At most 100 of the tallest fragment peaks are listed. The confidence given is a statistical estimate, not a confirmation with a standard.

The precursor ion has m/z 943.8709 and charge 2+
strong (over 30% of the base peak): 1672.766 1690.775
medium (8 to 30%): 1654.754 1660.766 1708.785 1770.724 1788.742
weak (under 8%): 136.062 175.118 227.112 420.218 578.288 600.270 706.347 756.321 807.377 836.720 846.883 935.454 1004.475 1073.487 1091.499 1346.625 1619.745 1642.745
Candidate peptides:
* SRTGS(ph)ESS(ph)QTGASATSGR (prob. 0.30)
* SRT(ph)GSESS(ph)QTGASATSGR (prob. 0.20)
* SRTGS(ph)ES(ph)SQTGASATSGR (prob. 0.10)
* S(ph)RTGSESS(ph)QTGASATSGR (prob. 0.10)
The doubt is over which residue is modified.
Precursor neutral mass: 1885.727 Da
Annotation (first sequence):
175.118 → y1
227.112 → b2-NH3
420.218 → y4
578.288 → y6
600.270 → b6-H3PO4
706.347 → y8
935.454 → y10
1004.475 → y11-H3PO4
1091.499 → y12-H3PO4

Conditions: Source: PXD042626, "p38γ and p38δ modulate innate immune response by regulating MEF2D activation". The sample was taken from Mus musculus. Peritoneal macrophage lysate (0.5 mg) reduced with TCEP, alkylated with chloroacetamide, trypsin digested; TiO2 phosphopeptide enrichment, HLB desalting; nano reversed-phase LC 240-min gradient, Q Exactive, top-12 data-dependent HCD; PEAKS search. Peptides were produced with trypsin as the protease. The data come from Q Exactive HF.